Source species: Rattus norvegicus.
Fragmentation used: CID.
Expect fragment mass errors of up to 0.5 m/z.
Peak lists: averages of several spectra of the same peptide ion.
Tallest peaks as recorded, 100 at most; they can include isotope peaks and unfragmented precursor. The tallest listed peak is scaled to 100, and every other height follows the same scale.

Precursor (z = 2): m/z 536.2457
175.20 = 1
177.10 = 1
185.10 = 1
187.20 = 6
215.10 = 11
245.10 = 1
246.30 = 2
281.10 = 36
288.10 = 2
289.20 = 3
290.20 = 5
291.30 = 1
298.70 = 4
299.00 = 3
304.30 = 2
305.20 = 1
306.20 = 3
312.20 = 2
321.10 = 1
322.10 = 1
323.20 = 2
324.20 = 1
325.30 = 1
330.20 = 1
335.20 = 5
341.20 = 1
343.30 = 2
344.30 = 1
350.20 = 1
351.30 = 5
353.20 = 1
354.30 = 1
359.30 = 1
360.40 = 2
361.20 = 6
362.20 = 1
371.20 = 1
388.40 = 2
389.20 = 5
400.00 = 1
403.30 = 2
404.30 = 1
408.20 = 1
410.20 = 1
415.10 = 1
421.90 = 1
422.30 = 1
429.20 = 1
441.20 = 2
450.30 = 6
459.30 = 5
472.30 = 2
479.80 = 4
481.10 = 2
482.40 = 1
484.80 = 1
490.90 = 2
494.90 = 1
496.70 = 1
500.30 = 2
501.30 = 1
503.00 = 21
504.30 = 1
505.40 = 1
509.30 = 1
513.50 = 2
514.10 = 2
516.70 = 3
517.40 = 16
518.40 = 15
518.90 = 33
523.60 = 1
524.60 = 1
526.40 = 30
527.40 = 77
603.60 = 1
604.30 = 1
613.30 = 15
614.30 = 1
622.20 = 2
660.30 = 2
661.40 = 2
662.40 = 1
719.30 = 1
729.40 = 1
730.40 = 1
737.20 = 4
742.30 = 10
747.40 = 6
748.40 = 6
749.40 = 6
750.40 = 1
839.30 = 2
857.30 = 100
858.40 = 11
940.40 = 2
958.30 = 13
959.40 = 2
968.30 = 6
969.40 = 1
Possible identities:
  LTDEYDSTK - firm, 99%
Calculated monoisotopic mass: 1070.4768 Da
Intensity explained: 47%
Protein match: Secretogranin-3 (Scg3, P47868)
Protein positions: 119-127
Protein's organism: Rattus norvegicus
Stretches of unproven order: S7-K9
Peak identities:
- 187.20: a2
- 215.10: b2
- 335.20: y3
- 450.30: y4
- 459.30: b4
- 479.80: y8++
- 527.40: prec-H2O++
- 613.30: y5
- 614.30: y5 13C
- 737.20: b6
- 742.30: y6
- 857.30: y7
- 858.40: y7 13C
- 958.30: y8
- 959.40: y8 13C